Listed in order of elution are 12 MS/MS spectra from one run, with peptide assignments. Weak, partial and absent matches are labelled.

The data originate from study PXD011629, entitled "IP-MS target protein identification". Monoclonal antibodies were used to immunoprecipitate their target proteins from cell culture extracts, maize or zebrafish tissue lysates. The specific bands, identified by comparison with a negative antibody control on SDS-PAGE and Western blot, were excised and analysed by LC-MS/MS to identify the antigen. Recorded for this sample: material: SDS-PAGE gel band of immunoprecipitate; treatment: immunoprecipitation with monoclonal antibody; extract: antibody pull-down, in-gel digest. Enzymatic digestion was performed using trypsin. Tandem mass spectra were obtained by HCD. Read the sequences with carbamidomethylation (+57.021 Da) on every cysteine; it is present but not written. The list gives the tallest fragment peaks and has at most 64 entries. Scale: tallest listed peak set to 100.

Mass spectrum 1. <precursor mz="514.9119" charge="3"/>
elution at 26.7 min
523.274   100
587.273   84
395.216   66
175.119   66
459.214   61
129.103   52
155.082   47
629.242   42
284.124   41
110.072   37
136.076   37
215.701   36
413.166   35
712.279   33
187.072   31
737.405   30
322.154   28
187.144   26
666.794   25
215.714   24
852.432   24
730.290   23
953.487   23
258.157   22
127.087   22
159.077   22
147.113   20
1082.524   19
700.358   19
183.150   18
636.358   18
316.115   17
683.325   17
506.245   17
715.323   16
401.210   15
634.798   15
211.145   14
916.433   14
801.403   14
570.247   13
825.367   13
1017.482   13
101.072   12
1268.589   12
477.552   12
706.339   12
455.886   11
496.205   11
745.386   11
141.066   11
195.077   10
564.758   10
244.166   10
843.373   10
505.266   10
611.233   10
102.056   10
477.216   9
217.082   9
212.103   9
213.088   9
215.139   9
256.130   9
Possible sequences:
  IPGEETDTIQHM(ox)R 99%
Peak annotations: y1 = 175.119; y2 = 322.154; y3 = 459.214; y4 = 587.273; y5 = 700.358; y6 = 801.403; y6++ = 401.210; y7 = 916.433; y8 = 1017.482; y11++ = 666.794; y12++ = 715.323; y12+++ = 477.216; b2 = 211.145; b8 = 843.373; y2-CH4SO = 258.157; y3-CH4SO = 395.216; y4-CH4SO = 523.274; y4-NH3 = 570.247; y5-CH4SO = 636.358; y5-NH3 = 683.325; y6-CH4SO = 737.405; y7-CH4SO = 852.432; y8-CH4SO = 953.487; y9-CH4SO = 1082.524; y9-H2O++ = 564.758; y11-CH4SO = 1268.589; y11-CH4SO++ = 634.798; b8-H2O = 825.367; a2 = 183.150; int. PGE = 284.124; int. GEE = 316.115; int. PGEE = 413.166; int. PGEETD = 629.242; Imm-Q = 101.072; Imm-E = 102.056; Imm-H = 110.072; y12+++ 13C = 477.552

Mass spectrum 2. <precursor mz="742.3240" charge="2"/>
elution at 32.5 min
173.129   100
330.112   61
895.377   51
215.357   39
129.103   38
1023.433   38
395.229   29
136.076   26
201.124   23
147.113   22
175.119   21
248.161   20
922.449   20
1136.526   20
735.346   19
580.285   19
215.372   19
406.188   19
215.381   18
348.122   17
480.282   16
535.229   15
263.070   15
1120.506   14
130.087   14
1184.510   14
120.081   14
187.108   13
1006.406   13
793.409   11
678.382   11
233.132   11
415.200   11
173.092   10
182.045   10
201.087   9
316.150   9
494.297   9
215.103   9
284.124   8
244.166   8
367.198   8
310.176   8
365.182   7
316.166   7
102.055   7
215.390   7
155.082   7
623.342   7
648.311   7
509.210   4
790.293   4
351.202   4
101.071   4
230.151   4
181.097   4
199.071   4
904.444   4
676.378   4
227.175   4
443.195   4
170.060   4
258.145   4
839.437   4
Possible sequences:
  EAM(ox)IQCSLEACR 99%
Peak annotations: y1 = 175.119; y3 = 406.188; y4 = 535.229; y5 = 648.311; y6 = 735.346; y7 = 895.377; y8 = 1023.433; y9 = 1136.526; b2 = 201.087; b3 = 348.122; y8-NH3 = 1006.406; b3-CH4SO = 284.124; b3-H2O = 330.112; b4-H2O = 443.195; a1 = 102.055; a2 = 173.092; Imm-Q = 101.071

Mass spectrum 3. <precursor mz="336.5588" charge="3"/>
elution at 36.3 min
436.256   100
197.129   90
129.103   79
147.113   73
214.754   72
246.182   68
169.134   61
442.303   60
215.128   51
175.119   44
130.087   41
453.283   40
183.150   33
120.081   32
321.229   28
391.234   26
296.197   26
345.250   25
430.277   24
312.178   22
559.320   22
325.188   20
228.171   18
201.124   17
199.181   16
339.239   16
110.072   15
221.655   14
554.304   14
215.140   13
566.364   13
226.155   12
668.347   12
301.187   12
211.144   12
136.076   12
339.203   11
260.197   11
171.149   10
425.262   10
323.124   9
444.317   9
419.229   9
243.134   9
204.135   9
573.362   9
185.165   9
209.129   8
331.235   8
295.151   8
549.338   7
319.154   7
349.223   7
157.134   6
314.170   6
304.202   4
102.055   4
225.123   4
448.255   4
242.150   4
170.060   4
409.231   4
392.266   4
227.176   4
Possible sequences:
  KPINLPVVK 99%
Peak annotations: y1 = 147.113; y2 = 246.182; y3 = 345.250; y4 = 442.303; y4++ = 221.655; b2 = 226.155; b3 = 339.239; b4 = 453.283; b5 = 566.364; y1-H2O = 129.103; y1-NH3 = 130.087; y2-H2O = 228.171; b2-NH3 = 209.129; b3-H2O = 321.229; b4-NH3 = 436.256; b5-NH3 = 549.338; int. PVV = 296.197; int. PIN = 325.188

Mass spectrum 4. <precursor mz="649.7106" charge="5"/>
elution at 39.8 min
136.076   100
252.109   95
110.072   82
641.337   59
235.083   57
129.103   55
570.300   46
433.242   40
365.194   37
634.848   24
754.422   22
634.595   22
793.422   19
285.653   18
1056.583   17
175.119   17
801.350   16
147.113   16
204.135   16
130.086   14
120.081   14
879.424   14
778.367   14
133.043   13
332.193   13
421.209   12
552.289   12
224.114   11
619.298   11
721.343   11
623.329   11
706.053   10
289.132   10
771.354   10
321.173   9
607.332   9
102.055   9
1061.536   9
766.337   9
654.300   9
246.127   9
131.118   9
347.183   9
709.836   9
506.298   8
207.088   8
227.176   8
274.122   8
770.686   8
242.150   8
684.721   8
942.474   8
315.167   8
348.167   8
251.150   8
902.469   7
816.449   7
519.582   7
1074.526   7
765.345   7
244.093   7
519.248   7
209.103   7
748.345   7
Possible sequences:
  NHLGSYECKLCLTLHNNEGSYLAHTQGK 90%
Peak annotations: y1 = 147.113; y2 = 204.135; y3 = 332.193; y4 = 433.242; y5 = 570.300; y5++ = 285.653; y6 = 641.337; y6++ = 321.173; y7 = 754.422; y10 = 1061.536; y13++ = 709.836; y14++ = 778.367; y14+++ = 519.248; b2 = 252.109; b3 = 365.194; b7 = 801.350; y1-H2O = 129.103; y1-NH3 = 130.086; y3-NH3 = 315.167; y5-H2O = 552.289; y6-H2O = 623.329; b2-NH3 = 235.083; b3-H2O = 347.183; b3-NH3 = 348.167; b6-H2O = 654.300; a2 = 224.114; int. AH = 209.103; int. NE = 244.093; int. LC-CO = 246.127; int. HL = 251.150; int. LC = 274.122; int. CK = 289.132; int. LGSY = 421.209; Imm-E = 102.055; Imm-H = 110.072; Imm-C(cam) = 133.043; Imm-Y = 136.076; y14+++ 13C = 519.582

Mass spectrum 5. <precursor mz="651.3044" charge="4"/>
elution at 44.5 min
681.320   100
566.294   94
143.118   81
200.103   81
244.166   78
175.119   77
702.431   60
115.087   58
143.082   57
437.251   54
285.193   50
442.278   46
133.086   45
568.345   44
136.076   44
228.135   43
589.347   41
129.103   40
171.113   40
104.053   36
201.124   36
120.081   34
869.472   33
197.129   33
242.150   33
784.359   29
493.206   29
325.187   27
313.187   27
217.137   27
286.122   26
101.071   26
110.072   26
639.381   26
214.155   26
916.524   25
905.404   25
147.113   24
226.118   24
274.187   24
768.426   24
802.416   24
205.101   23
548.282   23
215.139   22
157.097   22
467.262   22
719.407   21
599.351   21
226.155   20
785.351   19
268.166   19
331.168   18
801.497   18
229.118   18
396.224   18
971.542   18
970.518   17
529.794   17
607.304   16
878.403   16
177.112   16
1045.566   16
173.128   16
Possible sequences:
  AAGLATMISTM(ox)RPDIDNM(ox)DEYVR 35%
  AAGLATM(ox)ISTM(ox)RPDIDNMDEYVR 30%
  AAGLATM(ox)ISTMRPDIDNM(ox)DEYVR 20%
Too few site-determining ions to place the modification firmly.
Peak annotations under the best match: y1 = 175.119; y2 = 274.187; y3 = 437.251; y4 = 566.294; y5 = 681.320; b2 = 143.082; b3 = 200.103; b4 = 313.187; y4-H2O = 548.282; y7-CH4SO = 878.403; b6-H2O = 467.262; a2 = 115.087; a4 = 285.193; int. AGL = 242.150; Imm-M = 104.053; Imm-Y = 136.076

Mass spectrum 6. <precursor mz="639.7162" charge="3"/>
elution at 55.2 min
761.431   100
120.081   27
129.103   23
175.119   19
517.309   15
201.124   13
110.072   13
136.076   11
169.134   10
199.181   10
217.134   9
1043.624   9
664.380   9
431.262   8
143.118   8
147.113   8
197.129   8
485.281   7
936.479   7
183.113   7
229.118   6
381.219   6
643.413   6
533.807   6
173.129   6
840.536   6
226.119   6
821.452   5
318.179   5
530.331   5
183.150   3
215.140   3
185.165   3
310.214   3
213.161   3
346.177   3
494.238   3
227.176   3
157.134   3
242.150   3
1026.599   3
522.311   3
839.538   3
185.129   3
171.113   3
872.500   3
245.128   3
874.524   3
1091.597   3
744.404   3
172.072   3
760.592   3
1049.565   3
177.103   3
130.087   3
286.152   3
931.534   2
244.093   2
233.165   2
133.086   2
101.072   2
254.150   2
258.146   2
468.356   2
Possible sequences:
  ILKIVTGFNGIPFTIQR 99%
Peak annotations: y1 = 175.119; y4 = 517.309; y5 = 664.380; y6 = 761.431; y6++ = 381.219; y7 = 874.524; y8 = 931.534; b2 = 227.176; b4 = 468.356; b10 = 1043.624; b10++ = 522.311; y2-NH3 = 286.152; y6-NH3 = 744.404; b3-H2O++ = 169.134; b10-NH3 = 1026.599; a2 = 199.181; int. GI-CO = 143.118; int. GI = 171.113; int. NG = 172.072; int. VT-CO = 173.129; int. VT-H2O = 183.113; int. IV-CO = 185.165; int. TI-H2O = 197.129; int. VT = 201.124; int. IV = 213.161; int. TI = 215.140; int. PF-CO = 217.134; int. IQ = 242.150; int. PF = 245.128; int. VTG = 258.146; int. PFT = 346.177; Imm-Q = 101.072; Imm-F = 120.081

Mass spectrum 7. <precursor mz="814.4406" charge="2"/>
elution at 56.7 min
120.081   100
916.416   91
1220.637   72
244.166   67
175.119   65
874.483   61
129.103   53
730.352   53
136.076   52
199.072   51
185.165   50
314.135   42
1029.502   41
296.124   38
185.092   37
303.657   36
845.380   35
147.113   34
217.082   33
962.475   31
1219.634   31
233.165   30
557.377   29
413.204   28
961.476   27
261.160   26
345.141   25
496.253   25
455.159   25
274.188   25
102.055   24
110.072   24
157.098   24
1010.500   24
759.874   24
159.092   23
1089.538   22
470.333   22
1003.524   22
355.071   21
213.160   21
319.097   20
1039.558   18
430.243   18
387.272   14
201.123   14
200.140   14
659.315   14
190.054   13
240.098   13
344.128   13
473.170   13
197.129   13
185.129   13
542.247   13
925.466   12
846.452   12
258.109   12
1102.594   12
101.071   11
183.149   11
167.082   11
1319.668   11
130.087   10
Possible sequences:
  IVPSEVEPFLSWPK 99%
Peak annotations: y1 = 147.113; y2 = 244.166; y3 = 430.243; y7 = 874.483; y8 = 1003.524; y9 = 1102.594; b2 = 213.160; y1-H2O = 129.103; y1-NH3 = 130.087; a2 = 185.165; int. PSE-H2O = 296.124; int. PSE = 314.135; int. VPSE = 413.204; int. PSEVE = 542.247; Imm-E = 102.055; Imm-F = 120.081; Imm-W = 159.092

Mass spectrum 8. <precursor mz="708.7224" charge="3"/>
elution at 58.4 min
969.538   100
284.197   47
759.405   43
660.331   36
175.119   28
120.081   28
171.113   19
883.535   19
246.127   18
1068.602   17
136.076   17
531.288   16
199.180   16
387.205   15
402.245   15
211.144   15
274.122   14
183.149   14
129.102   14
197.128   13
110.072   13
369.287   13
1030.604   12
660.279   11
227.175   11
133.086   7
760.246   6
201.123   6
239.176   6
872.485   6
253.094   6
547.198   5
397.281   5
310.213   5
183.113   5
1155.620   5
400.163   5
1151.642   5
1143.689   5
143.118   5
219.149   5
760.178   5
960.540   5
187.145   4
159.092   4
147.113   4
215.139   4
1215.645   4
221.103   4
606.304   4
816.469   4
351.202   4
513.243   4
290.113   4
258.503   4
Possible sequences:
  LGLILFDHM(ox)VPLVEEINR 99%
Peak annotations: y1 = 175.119; y3 = 402.245; y4 = 531.288; y5 = 660.331; y6 = 759.405; y7 = 872.485; y8 = 969.538; y9 = 1068.602; y10 = 1215.645; b2 = 171.113; b3 = 284.197; b4 = 397.281; b10 = 1155.620; y10-CH4SO = 1151.642; a2 = 143.118; a4 = 369.287; int. PL-CO = 183.149; int. VP = 197.128; int. LI-CO = 199.180; int. PL = 211.144; int. LI = 227.175; int. DH = 253.094; int. VPL = 310.213; int. FDH = 400.163; int. LFDH = 513.243; int. FDHM(ox) = 547.198; Imm-H = 110.072; Imm-F = 120.081

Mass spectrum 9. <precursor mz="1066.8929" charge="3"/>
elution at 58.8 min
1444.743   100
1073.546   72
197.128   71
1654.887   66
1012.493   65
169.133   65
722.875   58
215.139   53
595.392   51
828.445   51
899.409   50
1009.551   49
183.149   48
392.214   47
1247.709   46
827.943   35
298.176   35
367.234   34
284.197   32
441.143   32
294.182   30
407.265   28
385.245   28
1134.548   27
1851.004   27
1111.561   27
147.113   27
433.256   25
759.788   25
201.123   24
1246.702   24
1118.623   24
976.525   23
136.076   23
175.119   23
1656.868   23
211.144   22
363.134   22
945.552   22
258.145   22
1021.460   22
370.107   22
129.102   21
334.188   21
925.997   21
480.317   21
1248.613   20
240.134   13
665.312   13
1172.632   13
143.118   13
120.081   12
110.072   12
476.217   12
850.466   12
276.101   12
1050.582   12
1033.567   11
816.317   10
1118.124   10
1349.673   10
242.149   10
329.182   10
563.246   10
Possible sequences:
  LSGAM(ox)SSNSLGIITPVPIPVHVLSFSADSSAK 99%
Peak annotations: y1 = 147.113; y4 = 392.214; y7 = 665.312; y9 = 899.409; y10 = 1012.493; y11 = 1111.561; y12 = 1248.613; y14 = 1444.743; y14++ = 722.875; y16 = 1654.887; y16++ = 827.943; y18 = 1851.004; y18++ = 925.997; y19++ = 976.525; y22++ = 1118.124; b2 = 201.123; b3 = 258.145; b4 = 329.182; b5 = 476.217; b6 = 563.246; b11 = 1021.460; b12 = 1134.548; y1-H2O = 129.102; b3-H2O = 240.134; int. GAM(ox) = 276.101; int. LGI = 284.197; int. PVP = 294.182; int. TPV = 298.176; int. PVH = 334.188; int. SGAM(ox) = 363.134; int. GIIT = 385.245; int. PVPI = 407.265; int. PVHV = 433.256; Imm-H = 110.072; Imm-F = 120.081; y16++ 13C = 828.445; y22++ 13C = 1118.623

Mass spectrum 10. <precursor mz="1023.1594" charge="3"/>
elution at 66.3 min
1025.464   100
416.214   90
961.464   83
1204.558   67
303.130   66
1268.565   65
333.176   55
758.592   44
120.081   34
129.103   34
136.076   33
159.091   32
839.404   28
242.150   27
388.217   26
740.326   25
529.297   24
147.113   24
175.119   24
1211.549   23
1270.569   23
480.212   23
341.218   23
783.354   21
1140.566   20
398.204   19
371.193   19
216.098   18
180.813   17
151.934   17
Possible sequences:
  STNLLAAETASLEEQLQGWGEVM(ox)LM(ox)ADK 90%
Peak annotations: y1 = 147.113; y3 = 333.176; y4 = 480.212; y6 = 740.326; y7 = 839.404; y9 = 1025.464; y10 = 1211.549; y11 = 1268.565; b3 = 303.130; b4 = 416.214; b5 = 529.297; y1-H2O = 129.103; y9-CH4SO = 961.464; y11-CH4SO = 1204.558; b4-H2O = 398.204; a4 = 388.217; int. TN = 216.098; int. QL = 242.150; int. NLL = 341.218; int. EQL = 371.193; Imm-W = 159.091

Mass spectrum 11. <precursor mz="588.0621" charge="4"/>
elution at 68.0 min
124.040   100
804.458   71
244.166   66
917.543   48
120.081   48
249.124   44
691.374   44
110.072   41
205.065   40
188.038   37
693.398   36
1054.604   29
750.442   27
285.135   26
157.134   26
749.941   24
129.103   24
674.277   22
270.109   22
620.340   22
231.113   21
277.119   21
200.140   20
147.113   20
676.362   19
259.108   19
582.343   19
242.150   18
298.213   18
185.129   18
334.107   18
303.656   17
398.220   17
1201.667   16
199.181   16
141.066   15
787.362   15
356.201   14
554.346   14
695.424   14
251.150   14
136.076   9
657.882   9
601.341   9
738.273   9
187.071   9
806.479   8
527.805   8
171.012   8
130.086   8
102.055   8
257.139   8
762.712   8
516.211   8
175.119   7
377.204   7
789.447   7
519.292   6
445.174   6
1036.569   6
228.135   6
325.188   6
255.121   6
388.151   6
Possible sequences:
  GM(ox)EFEGAIIALFHLLATRTDK 99%
Peak annotations: y1 = 147.113; y4 = 519.292; y5 = 620.340; y6 = 691.374; y7 = 804.458; y8 = 917.543; y9 = 1054.604; y9++ = 527.805; y10 = 1201.667; y10++ = 601.341; y11++ = 657.882; y12++ = 693.398; y13++ = 749.941; y14++ = 806.479; b2 = 205.065; b3 = 334.107; b7 = 738.273; y1-H2O = 129.103; y1-NH3 = 130.086; b2-CH4SO = 141.066; b3-CH4SO = 270.109; b7-CH4SO = 674.277; b8-CH4SO = 787.362; int. GAI = 242.150; int. AII = 298.213; int. LFH = 398.220; Imm-E = 102.055; Imm-H = 110.072; Imm-F = 120.081; y13++ 13C = 750.442

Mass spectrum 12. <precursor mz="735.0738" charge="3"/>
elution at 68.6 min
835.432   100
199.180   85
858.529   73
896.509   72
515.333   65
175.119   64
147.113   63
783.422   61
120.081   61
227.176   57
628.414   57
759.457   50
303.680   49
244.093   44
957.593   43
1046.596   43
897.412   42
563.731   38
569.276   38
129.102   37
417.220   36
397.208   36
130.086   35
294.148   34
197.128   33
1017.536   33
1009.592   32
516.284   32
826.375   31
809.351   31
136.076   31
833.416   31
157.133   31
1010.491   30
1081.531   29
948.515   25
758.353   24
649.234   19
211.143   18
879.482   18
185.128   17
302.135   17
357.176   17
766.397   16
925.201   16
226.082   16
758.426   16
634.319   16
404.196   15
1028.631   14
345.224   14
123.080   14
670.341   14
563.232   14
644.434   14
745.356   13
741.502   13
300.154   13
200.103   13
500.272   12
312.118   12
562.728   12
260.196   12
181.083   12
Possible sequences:
  LILNEAELLLALAQEFQM(ox)K 99%
Peak annotations: y1 = 147.113; y2 = 294.148; y4 = 569.276; y6 = 826.375; y7 = 897.412; y8 = 1010.491; y9 = 1081.531; b2 = 227.176; b7 = 783.422; b8 = 896.509; b9 = 1009.592; y1-H2O = 129.102; y1-NH3 = 130.086; y3-H2O = 404.196; y5-CH4SO = 634.319; y6-NH3 = 809.351; y7-CH4SO = 833.416; y9-CH4SO = 1017.536; b7-NH3 = 766.397; b8-NH3 = 879.482; a2 = 199.180; int. LNE = 357.176; Imm-F = 120.081